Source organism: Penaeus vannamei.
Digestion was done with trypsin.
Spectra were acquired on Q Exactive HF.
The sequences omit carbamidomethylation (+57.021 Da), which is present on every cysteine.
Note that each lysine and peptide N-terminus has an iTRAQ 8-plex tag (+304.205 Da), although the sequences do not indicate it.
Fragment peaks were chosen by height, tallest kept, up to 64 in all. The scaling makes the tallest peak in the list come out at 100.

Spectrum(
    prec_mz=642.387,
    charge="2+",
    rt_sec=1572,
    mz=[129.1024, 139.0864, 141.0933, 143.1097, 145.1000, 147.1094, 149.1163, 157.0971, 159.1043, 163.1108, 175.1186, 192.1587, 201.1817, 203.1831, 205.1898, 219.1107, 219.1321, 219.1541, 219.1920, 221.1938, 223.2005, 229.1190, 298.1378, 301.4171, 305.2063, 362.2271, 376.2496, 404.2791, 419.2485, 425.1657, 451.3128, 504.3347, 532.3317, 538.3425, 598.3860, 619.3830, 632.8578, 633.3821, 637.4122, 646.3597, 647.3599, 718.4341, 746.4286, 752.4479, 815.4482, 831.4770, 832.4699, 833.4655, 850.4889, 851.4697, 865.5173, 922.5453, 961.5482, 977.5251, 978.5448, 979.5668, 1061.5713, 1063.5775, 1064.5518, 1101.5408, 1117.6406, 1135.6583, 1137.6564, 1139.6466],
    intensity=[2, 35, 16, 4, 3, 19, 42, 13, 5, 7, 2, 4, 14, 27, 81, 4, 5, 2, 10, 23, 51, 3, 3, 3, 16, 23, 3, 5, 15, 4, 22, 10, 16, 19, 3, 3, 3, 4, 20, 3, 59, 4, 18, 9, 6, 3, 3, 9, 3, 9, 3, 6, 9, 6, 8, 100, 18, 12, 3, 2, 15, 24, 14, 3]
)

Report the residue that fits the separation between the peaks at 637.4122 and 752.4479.
Between the peaks lies a gap of 115.0357, matching aspartate (D), for which the residue mass is 115.0269.

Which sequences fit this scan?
{"GGLDVSK": 0.90}

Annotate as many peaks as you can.
- b4, 647.36
- b1, 362.23
- y1, 451.31
- y3, 637.41
- y2, 538.34
- b5, 746.43
- b3, 532.33
- b2, 419.25
- a3, 504.33
- y4, 752.45
- b6, 833.47
- y6, 922.55
- b6-H2O, 815.45
- parent-H2O++, 633.38
- a5, 718.43
- y5, 865.52

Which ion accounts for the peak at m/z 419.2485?
m/z 419.2485 is assigned as b2, that is, the first 2 residues (GG), charge 1+.

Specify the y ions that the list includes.
y1, y2, y3, y4, y5 and y6.

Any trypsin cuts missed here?
There are none.

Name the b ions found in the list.
b1, b2, b3, b4, b5 and b6.